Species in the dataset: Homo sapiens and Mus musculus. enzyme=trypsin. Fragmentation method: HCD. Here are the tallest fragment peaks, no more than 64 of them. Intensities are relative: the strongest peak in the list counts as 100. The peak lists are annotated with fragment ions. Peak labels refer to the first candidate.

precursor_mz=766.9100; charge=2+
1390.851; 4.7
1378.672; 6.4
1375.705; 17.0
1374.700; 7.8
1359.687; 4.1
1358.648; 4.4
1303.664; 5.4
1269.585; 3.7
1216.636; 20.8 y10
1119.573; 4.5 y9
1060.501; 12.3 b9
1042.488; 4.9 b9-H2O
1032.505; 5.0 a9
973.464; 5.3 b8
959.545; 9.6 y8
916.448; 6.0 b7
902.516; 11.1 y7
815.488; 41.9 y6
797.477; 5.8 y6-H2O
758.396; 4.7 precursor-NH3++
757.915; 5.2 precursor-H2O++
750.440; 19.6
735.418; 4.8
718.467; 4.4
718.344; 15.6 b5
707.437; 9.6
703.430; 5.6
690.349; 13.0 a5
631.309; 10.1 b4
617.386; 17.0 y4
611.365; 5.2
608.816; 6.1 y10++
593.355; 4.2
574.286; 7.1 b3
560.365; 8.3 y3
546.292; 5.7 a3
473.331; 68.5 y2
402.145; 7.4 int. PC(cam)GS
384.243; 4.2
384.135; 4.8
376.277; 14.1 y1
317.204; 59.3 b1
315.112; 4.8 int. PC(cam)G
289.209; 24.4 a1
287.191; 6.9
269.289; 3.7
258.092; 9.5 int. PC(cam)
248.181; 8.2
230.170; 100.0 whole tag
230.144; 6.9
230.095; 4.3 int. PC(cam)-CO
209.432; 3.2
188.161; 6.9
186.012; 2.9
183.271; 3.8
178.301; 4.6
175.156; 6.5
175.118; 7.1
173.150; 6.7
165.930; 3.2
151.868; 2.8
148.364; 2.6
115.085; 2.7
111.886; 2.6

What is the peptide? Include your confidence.
(tmt)-SPC(cam)GSPTGSPK(tmt) 0.99

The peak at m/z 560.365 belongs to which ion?
That peak, m/z 560.365, is y3: the last 3 residues (SPK), charge 1+.

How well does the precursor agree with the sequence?
The calculated m/z equals 766.9108; accordingly, the error equals -1.0 ppm.

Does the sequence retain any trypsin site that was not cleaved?
Zero missed sites.